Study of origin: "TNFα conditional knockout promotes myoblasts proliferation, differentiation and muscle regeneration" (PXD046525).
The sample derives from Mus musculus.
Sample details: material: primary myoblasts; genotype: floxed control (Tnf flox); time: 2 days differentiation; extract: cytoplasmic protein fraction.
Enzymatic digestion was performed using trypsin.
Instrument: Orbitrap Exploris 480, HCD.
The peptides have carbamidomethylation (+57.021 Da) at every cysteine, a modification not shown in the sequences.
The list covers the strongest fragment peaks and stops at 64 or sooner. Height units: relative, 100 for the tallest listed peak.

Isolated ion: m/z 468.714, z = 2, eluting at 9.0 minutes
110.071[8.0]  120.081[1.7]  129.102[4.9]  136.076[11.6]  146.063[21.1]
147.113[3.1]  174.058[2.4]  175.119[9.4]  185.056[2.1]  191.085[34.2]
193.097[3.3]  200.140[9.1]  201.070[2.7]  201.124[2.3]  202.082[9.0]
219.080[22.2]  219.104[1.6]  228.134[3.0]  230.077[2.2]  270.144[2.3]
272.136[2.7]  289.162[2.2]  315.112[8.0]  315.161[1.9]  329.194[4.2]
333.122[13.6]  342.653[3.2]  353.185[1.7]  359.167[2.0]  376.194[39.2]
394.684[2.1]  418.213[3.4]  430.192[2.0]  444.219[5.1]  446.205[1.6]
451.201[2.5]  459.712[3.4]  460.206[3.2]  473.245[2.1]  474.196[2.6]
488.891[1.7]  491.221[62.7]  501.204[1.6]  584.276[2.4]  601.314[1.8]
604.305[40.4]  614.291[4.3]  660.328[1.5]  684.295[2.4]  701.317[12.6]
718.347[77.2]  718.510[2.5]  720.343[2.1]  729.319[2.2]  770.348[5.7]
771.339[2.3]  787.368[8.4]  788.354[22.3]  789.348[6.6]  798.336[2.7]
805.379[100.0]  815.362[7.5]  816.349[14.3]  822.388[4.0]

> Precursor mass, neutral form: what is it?
It is 935.413 Da, since (m/z − 1.00728) × 2 gives that value.

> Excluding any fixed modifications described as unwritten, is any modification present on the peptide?
None.

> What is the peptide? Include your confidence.
MSNLDSNR [confident]

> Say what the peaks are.
y1 175.119, y2 289.162, y3 376.194, y4 491.221, y5 604.305, y6 718.347, y7 805.379, b2 219.080, b3 333.122, b4 446.205, y2-NH3 272.136, y3-NH3 359.167, y4-NH3 474.196, y6-NH3 701.317, y7-H2O 787.368, y7-NH3 788.354, y7-NH3^2 394.684, b2-H2O 201.070, b3-H2O 315.112, a2 191.085, a4 418.213, parent-H2O^2 459.712, NL-CO internal 200.140, SN internal 202.082, NL internal 228.134, SNLD internal 430.192

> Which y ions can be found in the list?
y1, y2, y3, y4, y5, y6 and y7.

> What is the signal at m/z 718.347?
Ion: y6. m/z: 718.347. Corresponds to the last 6 residues (NLDSNR), charge 1+.

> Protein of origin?
Protein S100-A4 (S100a4, P07091), residues 59 to 66.